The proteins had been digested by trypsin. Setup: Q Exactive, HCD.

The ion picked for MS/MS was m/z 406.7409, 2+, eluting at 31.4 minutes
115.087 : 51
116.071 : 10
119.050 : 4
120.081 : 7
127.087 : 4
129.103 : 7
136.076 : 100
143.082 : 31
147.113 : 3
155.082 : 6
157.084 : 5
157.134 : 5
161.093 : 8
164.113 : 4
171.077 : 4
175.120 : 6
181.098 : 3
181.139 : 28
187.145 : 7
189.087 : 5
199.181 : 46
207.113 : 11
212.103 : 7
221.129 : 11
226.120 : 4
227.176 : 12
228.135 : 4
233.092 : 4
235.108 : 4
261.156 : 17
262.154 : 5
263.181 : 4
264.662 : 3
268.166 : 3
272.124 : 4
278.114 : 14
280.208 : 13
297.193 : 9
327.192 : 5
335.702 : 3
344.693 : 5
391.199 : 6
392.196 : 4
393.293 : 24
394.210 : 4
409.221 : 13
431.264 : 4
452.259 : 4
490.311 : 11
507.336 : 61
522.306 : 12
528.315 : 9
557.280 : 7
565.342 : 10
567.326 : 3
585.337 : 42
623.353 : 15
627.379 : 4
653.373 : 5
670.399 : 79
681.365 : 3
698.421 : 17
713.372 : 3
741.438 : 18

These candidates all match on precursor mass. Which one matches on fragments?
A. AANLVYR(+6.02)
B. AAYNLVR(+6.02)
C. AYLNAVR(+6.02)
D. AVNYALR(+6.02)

B fits best. Ion types: b and y; matched: 5 for A, 8 for B, 4 for C and 4 for D.

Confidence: 99%
Annotation:
a2	115.087
immonium Y	136.076
b2	143.082
y1-NH3	164.113
y1	181.139
internal AY-CO	207.113
internal NL	228.135
internal AY	235.108
y2-NH3	263.181
internal YN	278.114
y2	280.208
y5-NH3++	327.192
y5++	335.702
internal YNL	391.199
y3	393.293
y4-NH3	490.311
y4	507.336
y5-NH3	653.373
y5	670.399
y6	741.438